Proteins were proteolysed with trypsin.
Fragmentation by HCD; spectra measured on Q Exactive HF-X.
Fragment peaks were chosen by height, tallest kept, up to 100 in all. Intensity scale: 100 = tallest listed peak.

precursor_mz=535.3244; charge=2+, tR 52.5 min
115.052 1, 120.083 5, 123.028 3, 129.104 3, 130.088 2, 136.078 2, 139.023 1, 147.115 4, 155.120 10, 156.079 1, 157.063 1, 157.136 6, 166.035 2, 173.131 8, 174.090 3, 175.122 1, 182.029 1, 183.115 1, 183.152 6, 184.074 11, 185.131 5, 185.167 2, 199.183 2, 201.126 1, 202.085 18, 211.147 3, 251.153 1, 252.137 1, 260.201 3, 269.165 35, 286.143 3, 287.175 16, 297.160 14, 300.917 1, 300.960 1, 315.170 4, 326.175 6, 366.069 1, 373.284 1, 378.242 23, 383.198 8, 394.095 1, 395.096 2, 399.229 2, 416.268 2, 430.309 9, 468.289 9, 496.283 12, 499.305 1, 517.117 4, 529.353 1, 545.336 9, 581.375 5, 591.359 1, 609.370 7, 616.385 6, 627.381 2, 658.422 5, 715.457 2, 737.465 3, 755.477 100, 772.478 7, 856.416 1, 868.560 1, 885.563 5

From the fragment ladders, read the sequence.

Precursor m/z 535.3244 at 2+ works out to 1068.634 Da neutral mass.

y ions, from the C-terminus, starting at water plus a proton (19.018):
y1 147.115: +128.097 = K
y2 260.201: +113.086 = L/I
y3 373.284: +113.083 = L/I
y4 430.309: +57.025 = G
y5 545.336: +115.027 = D
y6 658.422: +113.086 = L/I
y7 755.477: +97.055 = P
y8 868.560: +113.083 = L/I
Whole peptide (MH+) minus the last y ion: 201.08 = a gap (could be N + S, in either order)

Series: b; read from: N-terminus; start: a proton (1.007):
b(n) 115.052: +114.045 = maybe N, or G + G
b(n) 202.085: +87.033 = S
b(n) 315.170: +113.085 = L/I

From these steps alone: (114.045 Da)SLPLDGLLK. Any L could be I.

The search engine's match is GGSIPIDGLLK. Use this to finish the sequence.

GG weighs 114.043, for the gap of 114.045.
The peptide's calculated mass is 1068.618 Da.

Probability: 99%
Ions assigned:
115.052 → b2
129.104 → y1-H2O
130.088 → y1-NH3
147.115 → y1
173.131 → internal-SI-CO
174.090 → a3
183.115 → internal-SI-H2O
183.152 → internal-IP-CO
184.074 → b3-H2O
201.126 → internal-SI
202.085 → b3
211.147 → internal-IP
260.201 → y2
286.143 → internal-IDG
287.175 → a4
297.160 → b4-H2O
315.170 → b4
326.175 → internal-PID
373.284 → y3
378.242 → y7²⁺
383.198 → internal-PIDG
399.229 → internal-IDGL
430.309 → y4
496.283 → internal-PIDGL
545.336 → y5
609.370 → internal-PIDGLL
658.422 → y6
737.465 → y7-H2O
755.477 → y7
868.560 → y8